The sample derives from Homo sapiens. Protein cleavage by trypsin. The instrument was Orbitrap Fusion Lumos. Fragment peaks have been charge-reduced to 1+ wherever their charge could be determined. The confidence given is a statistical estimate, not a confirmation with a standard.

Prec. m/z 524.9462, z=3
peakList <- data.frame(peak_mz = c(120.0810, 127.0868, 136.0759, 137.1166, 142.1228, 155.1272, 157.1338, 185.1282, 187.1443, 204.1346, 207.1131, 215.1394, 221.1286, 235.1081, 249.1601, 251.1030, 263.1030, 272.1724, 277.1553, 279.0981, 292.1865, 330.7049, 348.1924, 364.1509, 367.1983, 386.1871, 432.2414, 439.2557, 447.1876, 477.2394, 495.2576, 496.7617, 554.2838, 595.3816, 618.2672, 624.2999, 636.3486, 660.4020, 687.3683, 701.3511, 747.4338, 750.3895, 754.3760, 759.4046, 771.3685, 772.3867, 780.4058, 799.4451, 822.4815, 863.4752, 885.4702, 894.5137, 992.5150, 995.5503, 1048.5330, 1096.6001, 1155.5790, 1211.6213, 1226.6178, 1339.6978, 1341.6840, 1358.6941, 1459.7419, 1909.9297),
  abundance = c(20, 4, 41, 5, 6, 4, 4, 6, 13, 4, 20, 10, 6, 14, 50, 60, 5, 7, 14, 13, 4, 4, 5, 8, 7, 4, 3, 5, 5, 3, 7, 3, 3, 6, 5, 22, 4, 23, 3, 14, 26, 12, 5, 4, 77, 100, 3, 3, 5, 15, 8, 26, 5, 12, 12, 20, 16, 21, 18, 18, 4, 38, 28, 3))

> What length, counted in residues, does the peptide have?
Length: 14 residues.

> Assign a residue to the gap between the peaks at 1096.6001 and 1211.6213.
The gap is 115.0212, which matches aspartate (D), residue mass 115.0269.

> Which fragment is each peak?
- Imm-F, 120.0810
- y1-H2O, 137.1166
- y1, 155.1272
- a2, 187.1443
- b2, 215.1394
- y6^2, 330.7049
- int(TFD), 364.1509
- b4, 477.2394
- y6, 660.4020
- y7, 747.4338
- y9, 995.5503
- y10, 1096.6001
- y11, 1211.6213
- y12, 1358.6941
- y13, 1459.7419

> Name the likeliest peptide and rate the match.
LTFDTTFSPNTGK(+8)K(+8) (99%)